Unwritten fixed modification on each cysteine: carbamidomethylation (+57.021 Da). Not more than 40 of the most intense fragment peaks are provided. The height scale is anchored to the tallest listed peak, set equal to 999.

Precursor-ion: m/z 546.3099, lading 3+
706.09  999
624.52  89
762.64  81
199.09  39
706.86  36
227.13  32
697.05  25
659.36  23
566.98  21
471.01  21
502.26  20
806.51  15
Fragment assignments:
y11++ 566.98
y12++ 624.52
y13++ 706.09
y13+++ 471.01
y14++ 762.64
b2 227.13
y13-H2O++ 697.05
a2 199.09
Assignment: ILYN(deam)GSLTKPISTTK - likely, 75%

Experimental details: Sample: Saccharomyces cerevisiae. The sample: material: cells; treatment: DSSO crosslinking 2.5 mM; extract: GFP-Trap pull-down. The digestion used trypsin. The mass spectrometer used was LTQ Orbitrap Velos, with CID as the fragmentation method. The fragment scans are low resolution (about ±0.5 m/z).